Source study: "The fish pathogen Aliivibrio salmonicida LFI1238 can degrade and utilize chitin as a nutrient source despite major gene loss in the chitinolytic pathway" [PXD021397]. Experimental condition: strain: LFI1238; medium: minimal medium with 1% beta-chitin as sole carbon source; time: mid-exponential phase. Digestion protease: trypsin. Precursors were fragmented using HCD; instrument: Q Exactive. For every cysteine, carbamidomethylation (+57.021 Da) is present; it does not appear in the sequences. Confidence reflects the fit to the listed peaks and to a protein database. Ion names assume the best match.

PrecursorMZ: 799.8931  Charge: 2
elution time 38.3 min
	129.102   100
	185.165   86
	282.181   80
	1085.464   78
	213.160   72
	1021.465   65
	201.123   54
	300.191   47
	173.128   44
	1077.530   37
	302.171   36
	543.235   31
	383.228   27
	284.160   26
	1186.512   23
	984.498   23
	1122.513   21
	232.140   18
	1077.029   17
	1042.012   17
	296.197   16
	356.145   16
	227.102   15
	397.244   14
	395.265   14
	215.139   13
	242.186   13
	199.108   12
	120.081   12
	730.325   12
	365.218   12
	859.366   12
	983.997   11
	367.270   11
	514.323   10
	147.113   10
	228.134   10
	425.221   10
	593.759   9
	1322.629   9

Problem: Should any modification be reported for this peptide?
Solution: Yes, it has oxidation on M11.

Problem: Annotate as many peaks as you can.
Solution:
y1	147.11
y3	425.22
y6	730.33
y7	859.37
y9	1085.46
y9(2+)	543.24
y10	1186.51
y10(2+)	593.76
b2	213.16
b3	300.19
b5	514.32
y1-H2O	129.10
y9-CH4SO	1021.47
y10-CH4SO	1122.51
y12-CH4SO	1322.63
b3-H2O	282.18
b4-H2O	395.27
a2	185.17
internal LS-CO	173.13
internal TP	199.11
internal LS	201.12
internal IT	215.14
internal PE	227.10
internal SIT-H2O	284.16
internal SIT	302.17
internal PEE	356.15
F immonium	120.08

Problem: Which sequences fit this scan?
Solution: VLSITPEESAM[Oxidation]FMK
Posterior probability: 95%
Could also be: VLSITPEESAMFM[Oxidation]K [5%]
These differ only in where the modification sits.

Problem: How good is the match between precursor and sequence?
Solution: m/z calculated: 799.8939. Resulting error: -1.0 ppm.

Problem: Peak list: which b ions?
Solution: b2, b3 and b5.

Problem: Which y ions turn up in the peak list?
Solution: y1, y3, y6, y7, y9 and y10.